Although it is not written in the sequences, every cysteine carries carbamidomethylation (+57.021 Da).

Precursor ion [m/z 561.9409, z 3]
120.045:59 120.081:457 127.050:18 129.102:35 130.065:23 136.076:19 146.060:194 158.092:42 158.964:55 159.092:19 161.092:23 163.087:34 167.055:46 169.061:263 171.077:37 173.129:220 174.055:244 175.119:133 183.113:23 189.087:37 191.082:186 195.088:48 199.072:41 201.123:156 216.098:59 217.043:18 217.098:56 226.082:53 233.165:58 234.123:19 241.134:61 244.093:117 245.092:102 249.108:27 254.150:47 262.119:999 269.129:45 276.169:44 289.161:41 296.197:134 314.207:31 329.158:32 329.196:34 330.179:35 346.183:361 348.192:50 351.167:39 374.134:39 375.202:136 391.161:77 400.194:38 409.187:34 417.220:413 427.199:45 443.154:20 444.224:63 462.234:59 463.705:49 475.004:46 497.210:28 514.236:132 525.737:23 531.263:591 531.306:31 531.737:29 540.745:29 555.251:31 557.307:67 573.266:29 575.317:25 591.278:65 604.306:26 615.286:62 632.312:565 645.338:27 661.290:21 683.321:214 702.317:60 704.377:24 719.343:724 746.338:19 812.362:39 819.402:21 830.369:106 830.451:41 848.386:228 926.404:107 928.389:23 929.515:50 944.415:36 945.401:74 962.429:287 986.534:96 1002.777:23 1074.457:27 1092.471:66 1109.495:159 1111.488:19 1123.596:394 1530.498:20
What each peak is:
- y1, 175.12
- y2, 289.16
- y3, 346.18
- y4, 417.22
- y5, 531.26
- y6, 632.31
- y7, 719.34
- y8, 848.39
- y9, 962.43
- y10, 1109.50
- y10^2+, 555.25
- b2, 262.12
- b3, 375.20
- b4, 462.23
- b5, 575.32
- y1-NH3, 158.09
- y3-NH3, 329.16
- y4-NH3, 400.19
- y5-NH3, 514.24
- y6-NH3, 615.29
- y7-NH3, 702.32
- y7-H2O^2+, 351.17
- y8-H2O, 830.37
- y9-H2O, 944.42
- y9-NH3, 945.40
- y10-NH3, 1092.47
- b4-H2O, 444.22
- b5-H2O, 557.31
- b6-H2O, 704.38
- b7-NH3, 819.40
- a2, 234.12
- ST-CO internal, 161.09
- ST-H2O internal, 171.08
- IS-CO internal, 173.13
- IS-H2O internal, 183.11
- ST internal, 189.09
- IS internal, 201.12
- TN internal, 216.10
- NE-H2O internal, 226.08
- NE internal, 244.09
- ISL-H2O internal, 296.20
- ISL internal, 314.21
- SLF-H2O internal, 330.18
- SLF internal, 348.19
- FNE internal, 391.16
- immonium F, 120.08
- immonium W, 159.09
Ranking:
* AW(kyn)ISLFNESTNAGNR [85%]
* another sequence or form [15%]
Mods: oxidation to kynurenine on W2; Elemental formula: C72H110N22O25; Matched intensity: 68%; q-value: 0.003; Protein match: Ammonia monooxygenase subunit B (amoB, A0A2I7UGI0); Residues: 100-114; Organism: Candidatus Nitrosocaldus; Precursor neutral mass: 1682.801 Da

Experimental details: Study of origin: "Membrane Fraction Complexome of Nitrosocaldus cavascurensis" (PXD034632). Sample organism: Candidatus Nitrosocaldus cavascurensis. Sample conditions: material: cell membrane fraction; medium: freshwater medium with 1 mM ammonium chloride and 1 mM pyruvate; setting: bioreactor batch culture at 68 °C, pH 7.0; extract: n-dodecyl-beta-D-maltoside solubilized membrane proteins, blue-native PAGE gel bands. The digestion used trypsin. The instrument in this experiment was Q Exactive HF. Processing: isotope clusters collapsed and converted to charge 1; other peaks left as measured.